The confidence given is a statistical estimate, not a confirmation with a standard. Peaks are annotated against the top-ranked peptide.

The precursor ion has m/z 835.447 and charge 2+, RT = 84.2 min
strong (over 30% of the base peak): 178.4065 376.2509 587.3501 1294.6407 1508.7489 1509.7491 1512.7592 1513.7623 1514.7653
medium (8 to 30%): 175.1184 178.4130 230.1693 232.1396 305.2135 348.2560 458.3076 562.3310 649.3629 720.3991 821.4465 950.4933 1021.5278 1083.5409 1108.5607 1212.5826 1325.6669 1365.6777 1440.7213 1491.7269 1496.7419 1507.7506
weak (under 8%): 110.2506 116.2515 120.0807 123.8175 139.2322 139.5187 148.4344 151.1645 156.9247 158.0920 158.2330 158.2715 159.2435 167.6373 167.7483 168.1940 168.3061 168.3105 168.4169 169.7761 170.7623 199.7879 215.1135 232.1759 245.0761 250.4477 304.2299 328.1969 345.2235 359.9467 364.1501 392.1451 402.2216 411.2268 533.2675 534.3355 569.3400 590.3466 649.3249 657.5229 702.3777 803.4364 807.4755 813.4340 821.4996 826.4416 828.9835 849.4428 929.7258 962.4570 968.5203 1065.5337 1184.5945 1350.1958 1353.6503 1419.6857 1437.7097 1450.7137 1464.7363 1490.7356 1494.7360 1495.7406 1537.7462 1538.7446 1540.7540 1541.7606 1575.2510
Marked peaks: 120.0807 (Imm-F) | 158.0920 (y1-NH3) | 175.1184 (y1) | 215.1135 (y2-NH3) | 232.1396 (y2) | 305.2135 (intact tag) | 328.1969 (y3-NH3) | 345.2235 (y3) | 348.2560 (a1) | 364.1501 (int. TFD) | 376.2509 (b1) | 392.1451 (int. FDE) | 458.3076 (y4) | 534.3355 (a2) | 562.3310 (b2) | 569.3400 (y5-H2O) | 587.3501 (y5) | 649.3629 (b3) | 702.3777 (y6) | 720.3991 (b4) | 803.4364 (b5-H2O) | 821.4465 (b5) | 826.4416 (prec-H2O^2) | 849.4428 (y7) | 950.4933 (y8) | 968.5203 (b6) | 1021.5278 (y9) | 1065.5337 (b7-H2O) | 1083.5409 (b7) | 1108.5607 (y10) | 1184.5945 (a8) | 1212.5826 (b8) | 1294.6407 (y11) | 1325.6669 (b9)
Peptide call: (tmtpro)-AWSATFDELIGR, probability 99%
Molecular formula: C70[13C]7H117N17[15N]2O22
Share of listed intensity explained: 38%
Backbone bonds with an ion: 11 of 11
Protein match: High affinity cationic amino acid transporter 1 (SLC7A1, P30825)
Position in protein: 131-142
Species: Homo sapiens
Neutral mass: 1668.879 Da
Stretches of unproven order: none

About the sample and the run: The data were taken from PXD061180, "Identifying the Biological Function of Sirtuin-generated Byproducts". The sample material stems from Homo sapiens. The protease here was trypsin. Instrument: Orbitrap Fusion Lumos; fragmentation: HCD.